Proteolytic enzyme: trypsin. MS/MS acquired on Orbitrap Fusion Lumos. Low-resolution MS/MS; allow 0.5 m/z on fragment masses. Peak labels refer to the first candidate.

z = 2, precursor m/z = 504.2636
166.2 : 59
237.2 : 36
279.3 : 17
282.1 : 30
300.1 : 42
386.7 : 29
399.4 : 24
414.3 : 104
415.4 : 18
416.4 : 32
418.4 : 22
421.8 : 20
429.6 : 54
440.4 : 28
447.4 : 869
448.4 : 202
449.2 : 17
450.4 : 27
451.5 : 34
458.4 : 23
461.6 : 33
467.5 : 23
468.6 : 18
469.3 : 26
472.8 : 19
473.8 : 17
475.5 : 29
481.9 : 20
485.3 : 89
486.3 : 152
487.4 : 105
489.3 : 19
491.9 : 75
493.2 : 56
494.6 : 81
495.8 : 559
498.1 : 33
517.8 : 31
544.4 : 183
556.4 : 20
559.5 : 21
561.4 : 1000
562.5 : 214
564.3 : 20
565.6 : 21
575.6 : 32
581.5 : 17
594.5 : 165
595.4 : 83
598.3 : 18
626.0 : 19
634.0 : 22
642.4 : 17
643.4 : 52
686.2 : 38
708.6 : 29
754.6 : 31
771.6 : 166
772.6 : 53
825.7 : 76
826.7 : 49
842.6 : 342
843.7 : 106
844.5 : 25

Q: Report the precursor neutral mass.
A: 1006.513 Da, which is the difference m/z − 1.00728 multiplied by 2.

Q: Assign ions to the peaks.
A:
166.2  y1 +F
237.2  y2 +A
447.4  y4 +PL
594.5  y5 +F
708.6  y6 +N
414.3  b4
561.4  b5 +F
771.6  b7 +PL
842.6  b8 +A
544.4  b5-NH3
415.4  b4 iso1
448.4  y4 iso1
562.5  b5 iso1
595.4  y5 iso1
772.6  b7 iso1
843.7  b8 iso1

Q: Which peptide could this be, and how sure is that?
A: GIENFPLAF
Reliability: 98%
Lower-ranked matches: nothing close

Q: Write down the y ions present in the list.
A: y1, y2, y4, y5 and y6.